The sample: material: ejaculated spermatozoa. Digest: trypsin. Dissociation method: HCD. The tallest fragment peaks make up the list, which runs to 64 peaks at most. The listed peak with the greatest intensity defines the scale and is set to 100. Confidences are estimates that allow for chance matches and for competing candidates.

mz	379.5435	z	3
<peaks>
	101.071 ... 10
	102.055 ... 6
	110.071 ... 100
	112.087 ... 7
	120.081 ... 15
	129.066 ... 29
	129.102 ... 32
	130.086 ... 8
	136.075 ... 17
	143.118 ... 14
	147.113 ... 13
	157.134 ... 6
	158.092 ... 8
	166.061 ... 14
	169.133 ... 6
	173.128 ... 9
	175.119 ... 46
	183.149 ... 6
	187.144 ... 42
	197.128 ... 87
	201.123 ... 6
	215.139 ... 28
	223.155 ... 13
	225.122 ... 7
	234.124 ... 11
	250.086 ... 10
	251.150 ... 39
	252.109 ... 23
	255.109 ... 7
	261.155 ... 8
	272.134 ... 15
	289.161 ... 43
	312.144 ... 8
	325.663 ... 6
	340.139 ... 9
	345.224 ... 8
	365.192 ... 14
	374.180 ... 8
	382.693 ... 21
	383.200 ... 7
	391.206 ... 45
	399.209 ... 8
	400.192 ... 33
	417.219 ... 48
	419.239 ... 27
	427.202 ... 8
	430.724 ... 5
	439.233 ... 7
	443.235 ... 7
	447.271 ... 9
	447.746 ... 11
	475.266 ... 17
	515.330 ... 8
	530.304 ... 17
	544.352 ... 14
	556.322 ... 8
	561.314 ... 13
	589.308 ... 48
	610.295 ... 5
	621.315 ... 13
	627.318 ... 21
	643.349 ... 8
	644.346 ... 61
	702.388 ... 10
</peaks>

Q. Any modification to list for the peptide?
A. None to report.

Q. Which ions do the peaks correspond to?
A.
* 175.12 = y1+ +R
* 289.16 = y2+ +N
* 417.22 = y3+ +Q
* 530.30 = y4+ +L
* 644.35 = y5+ +N
* 391.21 = y6++ +H
* 447.75 = y7++ +L
* 158.09 = y1-NH3+
* 272.13 = y2-NH3+
* 399.21 = y3-H2O+
* 400.19 = y3-NH3+
* 627.32 = y5-NH3+
* 382.69 = y6-NH3++
* 439.23 = y7-NH3++
* 225.12 = b2-H2O+
* 475.27 = b4-H2O+
* 589.31 = b5-H2O+
* 702.39 = b6-H2O+
* 102.06 = a1+
* 215.14 = a2+
* 223.16 = internal-LH-CO
* 251.15 = internal-LH
* 252.11 = internal-HN
* 365.19 = internal-LHN
* 101.07 = imm. Q
* 110.07 = imm. H
* 112.09 = imm. R-NH3

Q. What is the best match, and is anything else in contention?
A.
1. EILHNLQNR (confidence 99%)